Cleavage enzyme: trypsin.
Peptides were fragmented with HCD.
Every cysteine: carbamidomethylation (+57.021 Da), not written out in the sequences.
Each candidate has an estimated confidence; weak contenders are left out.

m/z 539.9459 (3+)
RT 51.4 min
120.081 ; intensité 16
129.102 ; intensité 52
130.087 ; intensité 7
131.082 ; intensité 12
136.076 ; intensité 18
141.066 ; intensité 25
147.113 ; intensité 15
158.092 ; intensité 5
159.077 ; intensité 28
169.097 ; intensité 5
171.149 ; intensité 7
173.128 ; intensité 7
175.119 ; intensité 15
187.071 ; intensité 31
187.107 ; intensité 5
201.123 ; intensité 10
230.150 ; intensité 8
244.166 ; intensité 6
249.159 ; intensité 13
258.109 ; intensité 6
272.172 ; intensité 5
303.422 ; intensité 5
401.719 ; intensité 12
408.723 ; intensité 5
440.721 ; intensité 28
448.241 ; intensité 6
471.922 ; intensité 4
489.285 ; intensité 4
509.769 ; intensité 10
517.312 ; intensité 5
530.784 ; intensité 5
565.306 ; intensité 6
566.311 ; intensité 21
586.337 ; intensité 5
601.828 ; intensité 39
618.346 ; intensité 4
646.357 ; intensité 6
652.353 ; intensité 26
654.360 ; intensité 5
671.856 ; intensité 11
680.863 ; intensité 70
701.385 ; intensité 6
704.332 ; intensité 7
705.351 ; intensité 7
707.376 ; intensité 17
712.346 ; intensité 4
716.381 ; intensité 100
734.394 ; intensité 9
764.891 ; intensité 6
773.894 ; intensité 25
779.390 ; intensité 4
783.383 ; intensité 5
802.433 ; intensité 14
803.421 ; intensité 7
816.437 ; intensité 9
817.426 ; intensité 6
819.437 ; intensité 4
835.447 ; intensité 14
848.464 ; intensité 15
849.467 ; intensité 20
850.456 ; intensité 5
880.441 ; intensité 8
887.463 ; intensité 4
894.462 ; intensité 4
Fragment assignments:
175.119  y1 +R
517.312  y4 +IQT
646.357  y5 +E
509.769  y8++ +TRD
566.311  y9++ +L
601.828  y10++ +A
652.353  y11++ +T
680.863  y12++ +G
716.381  y13++ +A
773.894  y14++ +D
187.071  b2 +AD
258.109  b3 +A
158.092  y1-NH3
671.856  y12-H2O++
707.376  y13-H2O++
764.891  y14-H2O++
159.077  a2
Peptide call: ADAGTALTRDEIQTR
Confidence: confident
Formula: C65H112N22O26 | Theoretical neutral mass: 1616.8118 Da | Error: +2.5 ppm | Species: Stylophora pistillata | Peptide ends: one end was not made by the enzyme | Order taken from the database: T8-D10, I12-T14